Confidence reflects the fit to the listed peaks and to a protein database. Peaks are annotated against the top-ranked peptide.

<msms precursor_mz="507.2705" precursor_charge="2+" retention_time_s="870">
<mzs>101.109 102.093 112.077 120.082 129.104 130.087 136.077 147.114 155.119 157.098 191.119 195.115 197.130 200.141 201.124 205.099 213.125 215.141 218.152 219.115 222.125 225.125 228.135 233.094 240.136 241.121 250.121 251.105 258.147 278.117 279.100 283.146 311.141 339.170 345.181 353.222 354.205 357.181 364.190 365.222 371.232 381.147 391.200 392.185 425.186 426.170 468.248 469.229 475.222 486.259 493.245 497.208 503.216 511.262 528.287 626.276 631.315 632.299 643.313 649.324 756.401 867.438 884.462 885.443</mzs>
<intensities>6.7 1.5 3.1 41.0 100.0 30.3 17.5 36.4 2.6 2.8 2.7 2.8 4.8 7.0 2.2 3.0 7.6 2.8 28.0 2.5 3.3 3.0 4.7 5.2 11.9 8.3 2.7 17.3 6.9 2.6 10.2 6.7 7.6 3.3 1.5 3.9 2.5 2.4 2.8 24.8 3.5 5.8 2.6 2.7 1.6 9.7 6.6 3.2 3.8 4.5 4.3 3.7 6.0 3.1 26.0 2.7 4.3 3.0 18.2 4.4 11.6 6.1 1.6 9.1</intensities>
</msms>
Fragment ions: y1 +K 147.114; y2 +A 218.152; y3 +F 365.222; y4 +Y 528.287; y5 +N[+0.9840] 643.313; y6 +L 756.401; y7 +E 885.443; b2 +KE 258.147; b3 +L 371.232; b4 +N[+0.9840] 486.259; b5 +Y 649.324; b7 +FA 867.438; y1-H2O 129.104; y1-NH3 130.087; y2-H2O 200.141; y2-NH3 201.124; y4-NH3 511.262; b2-H2O 240.136; b2-NH3 241.121; b3-H2O 353.222; b3-NH3 354.205; b4-H2O 468.248; b4-NH3 469.229; b5-H2O 631.315; b5-NH3 632.299; a1 101.109; int(FA-CO) 191.119; int(FA) 219.115; int(N[+0.9840]Y-CO) 251.105; int(N[+0.9840]Y) 279.100; int(YF-CO) 283.146; int(YF) 311.141; int(LN[+0.9840]Y) 392.185; int(N[+0.9840]YF) 426.170; int(N[+0.9840]YFA) 497.208; imm F 120.082; imm Y 136.077
Candidate sequences:
1. KELN[+0.9840]YFAK	toss-up, 40%

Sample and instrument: Sample species: Homo sapiens. Recorded for this sample: strain: SW480; material: cells; extract: cytoplasmic fraction; treatment: KP772; method: shotgun LC-MS/MS, Q Exactive. The digesting enzyme was trypsin. The fragments were produced by HCD.